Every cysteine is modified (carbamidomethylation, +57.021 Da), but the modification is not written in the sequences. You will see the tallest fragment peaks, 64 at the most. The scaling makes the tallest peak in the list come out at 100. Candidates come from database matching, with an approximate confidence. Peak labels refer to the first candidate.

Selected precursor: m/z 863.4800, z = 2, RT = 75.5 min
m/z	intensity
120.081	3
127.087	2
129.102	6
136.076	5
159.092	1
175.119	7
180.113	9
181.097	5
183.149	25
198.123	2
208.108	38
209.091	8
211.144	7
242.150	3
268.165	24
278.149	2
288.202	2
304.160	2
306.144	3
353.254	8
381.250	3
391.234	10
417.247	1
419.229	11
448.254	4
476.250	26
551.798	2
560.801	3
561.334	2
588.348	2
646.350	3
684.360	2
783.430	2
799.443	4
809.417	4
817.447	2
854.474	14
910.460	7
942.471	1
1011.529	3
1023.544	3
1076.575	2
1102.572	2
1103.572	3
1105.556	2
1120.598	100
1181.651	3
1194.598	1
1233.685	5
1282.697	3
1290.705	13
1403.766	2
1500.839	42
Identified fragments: 136.076 Imm-Y | 175.119 y1 | 183.149 internal PI-CO | 198.123 a2 | 208.108 b2-H2O | 209.091 b2-NH3 | 211.144 internal PI | 242.150 internal QL | 268.165 internal PIG | 304.160 y2 | 306.144 b3-NH3 | 381.250 internal PIGI | 417.247 y3 | 419.229 b4-NH3 | 476.250 b5-NH3 | 551.798 y9-H2O^2 | 560.801 y9^2 | 588.348 b6-H2O | 646.350 y5 | 799.443 y14^2 | 809.417 y6 | 854.474 prec-H2O^2 | 910.460 y7 | 1023.544 y8 | 1102.572 y9-H2O | 1103.572 y9-NH3 | 1120.598 y9 | 1181.651 b11 | 1233.685 y10 | 1290.705 y11 | 1500.839 y13
Peptide call: QPPIGIPLTYTQLER
Match confidence: firm
Molecular formula: C79H128N20O23; Calculated mass: 1724.9461 Da; Backbone bonds with an ion: 13 of 14; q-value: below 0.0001; Species: Dreissena polymorpha; Measured neutral mass: 1724.945 Da; Order not shown by the fragments: P3-I4

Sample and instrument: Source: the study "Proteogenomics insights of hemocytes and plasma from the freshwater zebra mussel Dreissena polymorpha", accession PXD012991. The sample material stems from Dreissena polymorpha. Enzyme: trypsin. The data come from Q Exactive.